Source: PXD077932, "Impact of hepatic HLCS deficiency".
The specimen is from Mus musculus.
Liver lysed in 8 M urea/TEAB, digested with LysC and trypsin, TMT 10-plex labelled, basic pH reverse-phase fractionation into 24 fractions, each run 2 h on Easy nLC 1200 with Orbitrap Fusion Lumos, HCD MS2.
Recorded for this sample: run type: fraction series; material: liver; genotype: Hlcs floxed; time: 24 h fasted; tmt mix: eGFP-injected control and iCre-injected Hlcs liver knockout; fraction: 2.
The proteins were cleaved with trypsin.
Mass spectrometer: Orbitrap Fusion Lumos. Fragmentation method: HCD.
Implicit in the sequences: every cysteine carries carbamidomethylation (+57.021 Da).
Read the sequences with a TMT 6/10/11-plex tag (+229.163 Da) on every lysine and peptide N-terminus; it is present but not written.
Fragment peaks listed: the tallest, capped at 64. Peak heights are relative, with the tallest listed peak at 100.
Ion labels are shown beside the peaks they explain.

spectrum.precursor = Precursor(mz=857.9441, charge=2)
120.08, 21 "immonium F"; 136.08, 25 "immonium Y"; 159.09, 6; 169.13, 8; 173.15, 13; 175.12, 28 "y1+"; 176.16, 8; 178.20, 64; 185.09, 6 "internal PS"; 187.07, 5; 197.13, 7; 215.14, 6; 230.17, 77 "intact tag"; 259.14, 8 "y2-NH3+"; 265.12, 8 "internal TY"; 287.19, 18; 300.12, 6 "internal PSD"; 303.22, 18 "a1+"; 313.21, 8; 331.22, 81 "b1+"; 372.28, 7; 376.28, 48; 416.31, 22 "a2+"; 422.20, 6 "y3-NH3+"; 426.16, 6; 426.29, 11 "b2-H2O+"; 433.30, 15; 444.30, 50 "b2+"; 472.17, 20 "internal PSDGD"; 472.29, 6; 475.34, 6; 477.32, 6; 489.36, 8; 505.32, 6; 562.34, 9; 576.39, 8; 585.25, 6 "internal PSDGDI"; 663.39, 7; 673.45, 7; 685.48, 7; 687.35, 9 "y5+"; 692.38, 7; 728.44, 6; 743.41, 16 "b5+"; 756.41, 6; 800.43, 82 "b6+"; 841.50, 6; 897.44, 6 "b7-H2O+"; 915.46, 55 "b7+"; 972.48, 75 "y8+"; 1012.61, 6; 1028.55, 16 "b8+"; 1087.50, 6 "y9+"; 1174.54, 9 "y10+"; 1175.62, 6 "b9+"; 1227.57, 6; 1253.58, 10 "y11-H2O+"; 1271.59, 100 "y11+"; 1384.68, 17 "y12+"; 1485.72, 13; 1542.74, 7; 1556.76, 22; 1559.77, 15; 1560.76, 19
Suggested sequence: TIPSDGDIFTYTR - 99%
Calculated mass: 1713.8777 Da | Mass error: -2.3 ppm | Termini: one end was not made by the enzyme | Residues the ladder does not order: T10-T12